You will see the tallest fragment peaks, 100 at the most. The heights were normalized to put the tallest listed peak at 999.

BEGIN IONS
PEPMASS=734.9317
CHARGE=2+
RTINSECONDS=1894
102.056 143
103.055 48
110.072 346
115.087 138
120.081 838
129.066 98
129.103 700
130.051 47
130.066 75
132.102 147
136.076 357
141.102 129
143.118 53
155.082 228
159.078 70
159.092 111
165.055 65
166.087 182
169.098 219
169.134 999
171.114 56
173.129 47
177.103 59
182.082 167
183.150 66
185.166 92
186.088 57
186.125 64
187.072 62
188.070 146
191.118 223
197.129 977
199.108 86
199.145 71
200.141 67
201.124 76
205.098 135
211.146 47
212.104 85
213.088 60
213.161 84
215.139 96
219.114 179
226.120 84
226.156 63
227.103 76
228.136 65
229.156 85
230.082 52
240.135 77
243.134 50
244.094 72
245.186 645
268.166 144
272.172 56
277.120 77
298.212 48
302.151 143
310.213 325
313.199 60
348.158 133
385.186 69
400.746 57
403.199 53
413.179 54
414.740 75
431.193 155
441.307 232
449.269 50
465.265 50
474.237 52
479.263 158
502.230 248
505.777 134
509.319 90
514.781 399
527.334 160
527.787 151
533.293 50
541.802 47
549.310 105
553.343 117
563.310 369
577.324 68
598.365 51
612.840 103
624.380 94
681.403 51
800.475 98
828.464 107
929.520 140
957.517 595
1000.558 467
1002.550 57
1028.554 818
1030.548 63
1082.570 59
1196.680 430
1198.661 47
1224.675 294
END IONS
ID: unassigned
Measured neutral mass: 1467.849 Da

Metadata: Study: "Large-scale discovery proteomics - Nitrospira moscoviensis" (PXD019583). The sample under study is from Nitrospira moscoviensis. Recorded for this sample: strain: M-1; genome: NZ_CP011801.1; material: cells; medium: NOB mineral salts medium with nitrite; setting: membrane bioreactor, steady state; extract: membrane protein fraction (DDM solubilised). Enzyme: chymotrypsin. What were the spectra measured on? Q Exactive.